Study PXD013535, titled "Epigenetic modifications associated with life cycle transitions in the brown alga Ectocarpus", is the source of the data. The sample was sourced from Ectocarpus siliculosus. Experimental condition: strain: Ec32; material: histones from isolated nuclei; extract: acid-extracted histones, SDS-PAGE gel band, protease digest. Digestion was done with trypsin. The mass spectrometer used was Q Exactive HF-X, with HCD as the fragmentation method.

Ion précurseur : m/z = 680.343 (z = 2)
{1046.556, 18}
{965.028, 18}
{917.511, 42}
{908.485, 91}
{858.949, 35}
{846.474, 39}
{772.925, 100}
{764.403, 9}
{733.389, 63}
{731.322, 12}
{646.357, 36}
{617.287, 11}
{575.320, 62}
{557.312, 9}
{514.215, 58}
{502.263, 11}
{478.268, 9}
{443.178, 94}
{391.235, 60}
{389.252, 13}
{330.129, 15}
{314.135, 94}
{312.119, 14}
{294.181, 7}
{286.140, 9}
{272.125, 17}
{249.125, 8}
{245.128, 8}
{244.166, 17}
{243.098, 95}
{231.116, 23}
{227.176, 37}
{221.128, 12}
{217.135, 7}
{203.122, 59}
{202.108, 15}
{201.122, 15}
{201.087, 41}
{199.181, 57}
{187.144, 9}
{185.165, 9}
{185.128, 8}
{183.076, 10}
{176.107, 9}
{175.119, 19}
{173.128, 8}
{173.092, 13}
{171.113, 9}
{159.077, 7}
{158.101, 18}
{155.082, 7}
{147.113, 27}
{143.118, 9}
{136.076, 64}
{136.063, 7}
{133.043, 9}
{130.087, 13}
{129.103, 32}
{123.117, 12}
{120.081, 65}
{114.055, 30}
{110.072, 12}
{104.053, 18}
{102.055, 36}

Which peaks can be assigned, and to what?
147.113 -> y(1); 294.181 -> y(2); 391.235 -> y(3); 478.268 -> y(4); 575.320 -> y(5); 646.357 -> y(6); 733.389 -> y(7); 846.474 -> y(8); 917.511 -> y(9); 1046.556 -> y(10); 114.055 -> b(1); 243.098 -> b(2); 314.135 -> b(3); 443.178 -> b(4); 514.215 -> b(5); 129.103 -> y(1)-H2O; 130.087 -> y(1)-NH3; 557.312 -> y(5)-H2O; 286.140 -> a(3); 159.077 -> SA internal; 173.092 -> EA-CO internal; 173.128 -> LS-CO internal; 183.076 -> EA-H2O internal; 185.128 -> AL internal; 201.087 -> EA internal; 201.122 -> LS internal; 217.135 -> PF-CO internal; 245.128 -> PF internal; 272.125 -> AEA internal; 312.119 -> EAE-H2O internal; 330.129 -> EAE internal; 102.055 -> E immonium; 120.081 -> F immonium

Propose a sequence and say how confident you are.
#1 [Acetyl]-AEAEALSAPSPFK (prob. 99%)

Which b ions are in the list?
b1, b2, b3, b4 and b5.